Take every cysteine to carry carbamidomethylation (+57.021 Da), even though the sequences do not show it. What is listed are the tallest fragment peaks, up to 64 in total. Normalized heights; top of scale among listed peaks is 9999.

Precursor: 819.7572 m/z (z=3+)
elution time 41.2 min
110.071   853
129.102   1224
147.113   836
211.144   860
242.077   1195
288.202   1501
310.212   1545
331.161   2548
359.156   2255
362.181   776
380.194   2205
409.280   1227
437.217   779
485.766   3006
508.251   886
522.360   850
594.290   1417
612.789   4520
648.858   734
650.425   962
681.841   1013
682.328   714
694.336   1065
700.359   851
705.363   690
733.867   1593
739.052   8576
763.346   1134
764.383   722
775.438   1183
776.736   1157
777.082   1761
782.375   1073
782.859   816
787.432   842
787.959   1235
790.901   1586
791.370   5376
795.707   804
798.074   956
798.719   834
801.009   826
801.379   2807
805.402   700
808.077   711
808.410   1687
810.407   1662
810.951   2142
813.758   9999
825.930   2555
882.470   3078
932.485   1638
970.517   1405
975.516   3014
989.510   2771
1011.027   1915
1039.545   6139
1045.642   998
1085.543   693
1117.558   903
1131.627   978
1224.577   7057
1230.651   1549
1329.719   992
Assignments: {"288.202": "y2 +LR", "970.517": "y7", "485.766": "y7 2+", "1085.543": "y8 +D", "733.867": "y11 2+ +PFH", "825.930": "y13 2+ +AL", "882.470": "y14 2+ +L", "975.516": "y15 2+ +W", "1011.027": "y16 2+ +A", "1039.545": "y17 2+ +G", "739.052": "y18 3+ +H", "380.194": "b3 +ELH", "437.217": "b4 +G", "508.251": "b5 +A", "694.336": "b6 +W", "362.181": "b3-H2O", "813.758": "prec-H2O 3+", "110.071": "imm. H"}
Sequence: ELHGAWLALPFHDPYRHELR (0.90)
Modifications: none; Chemical formula: C115H165N33O28; Calculated mass: 2456.2502 Da; Precursor neutral mass: 2456.250 Da

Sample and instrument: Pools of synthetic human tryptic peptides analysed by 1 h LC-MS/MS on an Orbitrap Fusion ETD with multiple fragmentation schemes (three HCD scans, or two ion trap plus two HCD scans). Fragmentation was carried out by HCD. These are synthetic peptides, not a digest.